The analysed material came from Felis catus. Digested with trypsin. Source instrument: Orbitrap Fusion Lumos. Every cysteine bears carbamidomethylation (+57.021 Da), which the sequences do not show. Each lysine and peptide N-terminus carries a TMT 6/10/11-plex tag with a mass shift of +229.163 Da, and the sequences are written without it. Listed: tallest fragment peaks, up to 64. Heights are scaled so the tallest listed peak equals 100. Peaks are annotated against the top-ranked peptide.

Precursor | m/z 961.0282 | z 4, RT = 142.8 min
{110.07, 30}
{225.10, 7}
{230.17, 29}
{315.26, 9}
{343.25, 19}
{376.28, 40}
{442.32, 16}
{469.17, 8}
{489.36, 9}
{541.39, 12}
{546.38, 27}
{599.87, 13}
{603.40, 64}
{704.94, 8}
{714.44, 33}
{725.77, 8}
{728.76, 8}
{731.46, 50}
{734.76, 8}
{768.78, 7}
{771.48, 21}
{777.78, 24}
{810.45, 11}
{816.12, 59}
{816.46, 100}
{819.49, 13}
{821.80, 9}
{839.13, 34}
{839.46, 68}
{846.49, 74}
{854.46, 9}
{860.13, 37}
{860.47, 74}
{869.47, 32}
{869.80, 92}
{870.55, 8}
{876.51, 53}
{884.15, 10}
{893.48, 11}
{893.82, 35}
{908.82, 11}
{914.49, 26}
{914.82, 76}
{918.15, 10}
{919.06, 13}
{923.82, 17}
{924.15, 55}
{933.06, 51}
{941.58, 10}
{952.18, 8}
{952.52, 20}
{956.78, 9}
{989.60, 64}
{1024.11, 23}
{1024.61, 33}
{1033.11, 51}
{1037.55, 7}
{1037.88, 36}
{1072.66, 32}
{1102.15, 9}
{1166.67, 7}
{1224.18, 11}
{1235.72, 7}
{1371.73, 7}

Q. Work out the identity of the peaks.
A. 110.07 is immonium H | 225.10 is SH internal | 230.17 is tag ion | 315.26 is a1 | 343.25 is b1 | 376.28 is y1 | 442.32 is b2 | 469.17 is SHED internal | 489.36 is y2 | 541.39 is b3 | 546.38 is y3 | 599.87 is b9++ | 603.40 is y4 | 704.94 is b11++ | 714.44 is y5-NH3 | 731.46 is y5 | 734.76 is b18+++ | 771.48 is b5 | 777.78 is b19+++ | 816.12 is b20+++ | 816.46 is b20+++ M+1 | 819.49 is b13++ | 846.49 is y6 | 869.47 is b21+++ | 869.80 is b21+++ M+1 | 870.55 is b6 | 876.51 is b14++ | 923.82 is b22+++ | 924.15 is b22+++ M+1 | 933.06 is b15++ | 956.78 is parent-NH3++++ | 989.60 is b16++ | 1024.11 is b17-H2O++ | 1024.61 is b17-H2O++ M+1 | 1033.11 is b17++ | 1037.55 is b25+++ | 1072.66 is y8 | 1235.72 is y9

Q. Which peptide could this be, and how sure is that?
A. LVVTEVATRPLTQNLLSHEDCYILDQGGLK [99%]